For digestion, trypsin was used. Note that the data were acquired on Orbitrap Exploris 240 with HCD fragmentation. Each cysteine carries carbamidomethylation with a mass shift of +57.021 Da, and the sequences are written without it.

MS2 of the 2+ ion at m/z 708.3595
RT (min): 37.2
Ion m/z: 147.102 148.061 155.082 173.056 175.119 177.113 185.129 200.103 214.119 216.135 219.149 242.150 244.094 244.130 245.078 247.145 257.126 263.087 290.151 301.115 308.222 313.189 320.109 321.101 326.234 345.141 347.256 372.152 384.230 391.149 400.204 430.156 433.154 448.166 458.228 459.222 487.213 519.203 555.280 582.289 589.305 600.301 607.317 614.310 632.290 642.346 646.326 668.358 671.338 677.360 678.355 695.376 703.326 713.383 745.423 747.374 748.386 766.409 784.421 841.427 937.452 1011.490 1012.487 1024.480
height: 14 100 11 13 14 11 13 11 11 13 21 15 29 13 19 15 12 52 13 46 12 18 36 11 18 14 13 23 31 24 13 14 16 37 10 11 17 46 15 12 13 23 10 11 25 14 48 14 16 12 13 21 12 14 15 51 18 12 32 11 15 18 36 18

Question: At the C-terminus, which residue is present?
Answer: Glutamate (E)

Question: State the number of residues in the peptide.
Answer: 15 amino acid residues.

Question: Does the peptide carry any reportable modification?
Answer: No.

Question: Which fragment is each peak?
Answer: 148.061 y1 +E, 263.087 y2 +D, 320.109 y3 +G, 391.149 y4 +A, 448.166 y5 +G, 519.203 y6 +A, 632.290 y7 +L, 703.326 y8 +A, 244.130 b3 +AAT, 487.213 b5 +DQ, 600.301 b6 +L, 713.383 b7 +L, 784.421 b8 +A, 245.078 y2-H2O, 430.156 y5-H2O, 582.289 b6-H2O, 695.376 b7-H2O, 766.409 b8-H2O, 216.135 a3, 459.222 a5, 200.103 AGA internal, 242.150 LAG internal, 244.094 AGD internal, 257.126 AGAG internal, 301.115 GAGD internal, 313.189 ALAG internal, 345.141 TDQ internal, 458.228 TDQL internal

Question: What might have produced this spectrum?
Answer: AATDQLLALAGAGDE
How sure: firm

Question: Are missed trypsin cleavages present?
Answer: Zero missed sites.